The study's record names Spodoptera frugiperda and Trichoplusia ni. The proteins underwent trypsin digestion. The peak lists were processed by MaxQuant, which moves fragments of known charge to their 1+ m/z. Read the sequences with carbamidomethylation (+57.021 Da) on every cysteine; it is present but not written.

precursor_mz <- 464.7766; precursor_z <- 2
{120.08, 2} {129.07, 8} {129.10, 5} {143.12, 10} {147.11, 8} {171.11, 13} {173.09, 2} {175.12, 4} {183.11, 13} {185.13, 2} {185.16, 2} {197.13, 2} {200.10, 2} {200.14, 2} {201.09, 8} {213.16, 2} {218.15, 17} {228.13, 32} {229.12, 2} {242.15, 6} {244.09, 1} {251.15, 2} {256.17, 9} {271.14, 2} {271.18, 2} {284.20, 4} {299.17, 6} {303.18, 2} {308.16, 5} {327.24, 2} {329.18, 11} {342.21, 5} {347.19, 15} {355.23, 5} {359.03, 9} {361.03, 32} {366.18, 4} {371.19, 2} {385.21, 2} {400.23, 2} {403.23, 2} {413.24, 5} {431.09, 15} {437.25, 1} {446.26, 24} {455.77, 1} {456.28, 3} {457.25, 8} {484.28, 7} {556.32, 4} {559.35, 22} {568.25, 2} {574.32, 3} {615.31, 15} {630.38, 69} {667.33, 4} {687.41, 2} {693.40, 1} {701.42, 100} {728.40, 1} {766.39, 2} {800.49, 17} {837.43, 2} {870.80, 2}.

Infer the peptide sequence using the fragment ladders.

The precursor sits at m/z 464.7766 with charge 2+, so the neutral mass is 927.539 Da.

The y ions, taken from the C-terminus, build up from water plus a proton (19.018):
y1 147.11: +128.09 = K
y2 218.15: +71.04 = A
y3 347.19: +129.04 = E
y4 446.26: +99.07 = V
y5 559.35: +113.09 = L/I
y6 630.38: +71.03 = A
y7 701.42: +71.04 = A
y8 800.49: +99.07 = V
Spacing between the final y ion and MH+: 128.06 = a gap that may be Q, or A + G (this step gives no order)

The b series goes from the N-terminus, and its starting value is a proton (1.007):
b ion 129.07: +128.06 = a gap that may be Q, or A + G (this step gives no order)
b ion 228.13: +99.06 = V
b ion 299.17: +71.04 = A

Putting the steps together: [gap 128.06]VAALVEAK. This is not a full sequence. L stands for leucine or isoleucine, which have the same mass.

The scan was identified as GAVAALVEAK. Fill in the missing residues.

- GA: calculated 128.059, observed 128.06
Its calculated mass is 927.539 Da, and the precursor gives 927.539.

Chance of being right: 99%
Explained peaks: b2 at 129.07, y1-H2O at 129.10, internal AV-CO at 143.12, y1 at 147.11, internal AV at 171.11, internal EA-CO at 173.09, internal AL at 185.13, internal LV-CO at 185.16, a3 at 200.14, internal EA at 201.09, internal LV at 213.16, y2 at 218.15, b3 at 228.13, internal VE at 229.12, internal AVA at 242.15, internal AAL at 256.17, a4 at 271.18, internal ALV at 284.20, b4 at 299.17, y3-H2O at 329.18, y7-H2O++ at 342.21, y3 at 347.19, internal VAAL at 355.23, internal ALVE at 413.24, y4 at 446.26, p-H2O++ at 455.77, y5 at 559.35, y6 at 630.38, b8-H2O at 693.40, y7 at 701.42, y8 at 800.49